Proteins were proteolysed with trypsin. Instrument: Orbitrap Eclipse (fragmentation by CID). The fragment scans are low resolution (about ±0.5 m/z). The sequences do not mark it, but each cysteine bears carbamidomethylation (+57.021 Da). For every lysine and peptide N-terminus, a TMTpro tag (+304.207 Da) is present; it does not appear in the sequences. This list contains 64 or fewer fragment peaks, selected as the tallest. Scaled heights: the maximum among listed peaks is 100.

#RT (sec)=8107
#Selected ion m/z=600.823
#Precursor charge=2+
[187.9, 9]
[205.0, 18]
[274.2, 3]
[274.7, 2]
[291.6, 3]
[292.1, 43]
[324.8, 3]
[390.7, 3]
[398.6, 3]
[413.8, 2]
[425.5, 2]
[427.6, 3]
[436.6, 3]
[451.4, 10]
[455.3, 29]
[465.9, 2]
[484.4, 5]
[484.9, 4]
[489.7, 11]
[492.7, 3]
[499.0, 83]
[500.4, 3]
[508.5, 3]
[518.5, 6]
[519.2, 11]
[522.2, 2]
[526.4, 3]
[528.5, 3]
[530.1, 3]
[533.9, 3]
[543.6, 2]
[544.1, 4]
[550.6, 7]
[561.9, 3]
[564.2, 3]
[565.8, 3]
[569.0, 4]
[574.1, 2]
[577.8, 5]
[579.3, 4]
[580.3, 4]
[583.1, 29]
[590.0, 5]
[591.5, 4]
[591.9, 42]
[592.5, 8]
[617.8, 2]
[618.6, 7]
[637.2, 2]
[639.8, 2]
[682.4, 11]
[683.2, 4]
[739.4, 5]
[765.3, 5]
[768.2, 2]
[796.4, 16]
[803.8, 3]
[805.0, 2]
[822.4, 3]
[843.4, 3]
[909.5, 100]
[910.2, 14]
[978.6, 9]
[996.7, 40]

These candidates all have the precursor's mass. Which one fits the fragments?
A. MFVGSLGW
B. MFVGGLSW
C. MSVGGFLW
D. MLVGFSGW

Option B, MFVGGLSW.

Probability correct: 99%
Peak labels: 205.0: y1+, 292.1: y2+, 519.2: y5+, 765.3: y7+, 583.1: b2+, 682.4: b3+, 739.4: b4+, 796.4: b5+, 909.5: b6+, 996.7: b7+, 274.2: y2-H2O+, 978.6: b7-H2O+, 591.9: parent-H2O++, 683.2: b3+ M+1